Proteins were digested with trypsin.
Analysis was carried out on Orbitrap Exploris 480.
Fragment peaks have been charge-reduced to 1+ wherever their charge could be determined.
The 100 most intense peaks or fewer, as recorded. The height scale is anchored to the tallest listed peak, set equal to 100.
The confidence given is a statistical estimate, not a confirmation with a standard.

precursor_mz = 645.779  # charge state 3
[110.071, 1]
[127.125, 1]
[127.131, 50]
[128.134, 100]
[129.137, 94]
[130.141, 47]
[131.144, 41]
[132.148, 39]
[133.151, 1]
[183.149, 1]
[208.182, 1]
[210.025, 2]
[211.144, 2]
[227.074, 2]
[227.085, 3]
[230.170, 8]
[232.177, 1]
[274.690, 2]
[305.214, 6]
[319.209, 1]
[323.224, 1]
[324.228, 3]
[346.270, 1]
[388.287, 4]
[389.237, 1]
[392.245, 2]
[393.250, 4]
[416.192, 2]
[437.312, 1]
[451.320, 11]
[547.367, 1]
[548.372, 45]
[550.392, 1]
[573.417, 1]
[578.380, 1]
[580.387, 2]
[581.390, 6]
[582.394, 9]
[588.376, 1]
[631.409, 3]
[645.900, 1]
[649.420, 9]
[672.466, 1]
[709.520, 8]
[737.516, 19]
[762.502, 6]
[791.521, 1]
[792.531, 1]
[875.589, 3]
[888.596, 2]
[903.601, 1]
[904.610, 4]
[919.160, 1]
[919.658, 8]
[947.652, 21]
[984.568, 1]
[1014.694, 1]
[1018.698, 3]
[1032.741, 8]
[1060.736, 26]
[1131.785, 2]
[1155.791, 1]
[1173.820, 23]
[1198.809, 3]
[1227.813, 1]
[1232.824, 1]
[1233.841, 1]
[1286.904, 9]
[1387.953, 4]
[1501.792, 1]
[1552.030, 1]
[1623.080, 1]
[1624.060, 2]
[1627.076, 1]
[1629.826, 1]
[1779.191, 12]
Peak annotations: 451.320 y1; 548.372 y2; 274.690 y2(2+); 649.420 y3; 762.502 y4; 875.589 y5; 1198.809 y8; 737.516 b1; 947.652 b3; 1060.736 b4; 1173.820 b5; 1286.904 b6; 1387.953 b7; 631.409 y3-H2O; 709.520 a1; 919.658 a3; 1032.741 a4; 183.149 int(PL-CO); 211.144 int(PL); 324.228 int(PLI); 437.312 int(PLII); 550.392 int(PLIIL); 305.214 tag ion; 127.125 tag reporter; 127.131 tag reporter; 128.134 tag reporter; 129.137 tag reporter; 130.141 tag reporter; 131.144 tag reporter; 132.148 tag reporter; 133.151 tag reporter
Likeliest peptide: [TMTpro]-K[TMTpro]PLIILTPK[TMTpro]
Posterior probability: 99%
PTMs: a TMTpro tag on the N-terminus, a TMTpro tag on K1 and a TMTpro tag on K9
Formula: C74[13C]21H166N14[15N]6O20
Bond coverage: 7 of 8
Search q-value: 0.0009
Order taken from the database: P2-L3